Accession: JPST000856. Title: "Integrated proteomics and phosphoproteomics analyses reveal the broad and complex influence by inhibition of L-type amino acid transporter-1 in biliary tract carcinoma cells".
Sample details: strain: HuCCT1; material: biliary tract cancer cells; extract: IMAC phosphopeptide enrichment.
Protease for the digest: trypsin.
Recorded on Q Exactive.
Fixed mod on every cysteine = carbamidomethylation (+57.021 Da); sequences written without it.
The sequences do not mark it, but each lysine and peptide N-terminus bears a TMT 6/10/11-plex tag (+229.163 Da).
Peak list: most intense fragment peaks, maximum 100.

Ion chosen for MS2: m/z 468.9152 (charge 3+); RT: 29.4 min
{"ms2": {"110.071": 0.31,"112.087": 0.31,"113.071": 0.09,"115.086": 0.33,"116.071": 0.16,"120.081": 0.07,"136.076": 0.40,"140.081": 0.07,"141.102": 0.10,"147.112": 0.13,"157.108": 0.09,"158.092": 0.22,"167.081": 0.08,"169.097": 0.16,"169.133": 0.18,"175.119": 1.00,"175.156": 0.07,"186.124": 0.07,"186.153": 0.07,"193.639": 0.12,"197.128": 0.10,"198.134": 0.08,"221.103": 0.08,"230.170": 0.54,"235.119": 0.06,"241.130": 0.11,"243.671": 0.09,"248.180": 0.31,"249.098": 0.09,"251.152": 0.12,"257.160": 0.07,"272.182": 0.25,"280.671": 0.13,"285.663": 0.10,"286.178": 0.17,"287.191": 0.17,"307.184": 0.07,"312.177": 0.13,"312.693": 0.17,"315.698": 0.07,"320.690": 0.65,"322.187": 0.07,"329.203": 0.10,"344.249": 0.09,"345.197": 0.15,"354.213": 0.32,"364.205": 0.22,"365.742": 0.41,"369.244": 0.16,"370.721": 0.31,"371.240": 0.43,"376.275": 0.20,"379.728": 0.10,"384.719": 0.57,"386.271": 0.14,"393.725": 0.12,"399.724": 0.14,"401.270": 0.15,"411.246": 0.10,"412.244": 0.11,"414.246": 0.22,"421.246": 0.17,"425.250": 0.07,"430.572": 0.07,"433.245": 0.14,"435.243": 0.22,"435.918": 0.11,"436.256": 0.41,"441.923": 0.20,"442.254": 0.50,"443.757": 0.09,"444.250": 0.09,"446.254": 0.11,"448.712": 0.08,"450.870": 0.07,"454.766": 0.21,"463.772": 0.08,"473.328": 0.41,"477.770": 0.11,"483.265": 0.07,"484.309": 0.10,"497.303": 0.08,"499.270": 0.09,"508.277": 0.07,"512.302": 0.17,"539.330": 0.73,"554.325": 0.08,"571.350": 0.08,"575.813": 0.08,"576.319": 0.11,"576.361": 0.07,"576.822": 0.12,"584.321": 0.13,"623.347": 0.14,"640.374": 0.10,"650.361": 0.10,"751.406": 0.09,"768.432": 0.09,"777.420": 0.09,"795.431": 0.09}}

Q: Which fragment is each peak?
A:
112.087  imm. R-17
157.108  y(1)-18
158.092  y(1)-17
175.119  y(1)
186.124  y(3)(2+)
193.639  b(1)(2+)
230.170  cleaved tag
257.160  y(2)-17
286.178  b(3)(2+)
320.690  b(4)-98(2+)
354.213  y(3)-17
371.240  y(3)
384.719  b(5)-98(2+)
386.271  b(1)
425.250  y(4)-17
433.245  b(6)-98(2+)
436.256  p-98(3+)
497.303  b(2)-17
539.330  y(5)
554.325  b(3)-17
571.350  b(3)
640.374  b(4)-98
650.361  y(6)-17
768.432  b(5)-98

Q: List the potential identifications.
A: {"RQGS(+79.97)QPAPVR": 0.99}

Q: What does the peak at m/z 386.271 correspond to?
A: Peak m/z 386.271 -> b(1): the first residue (R), charge 1+.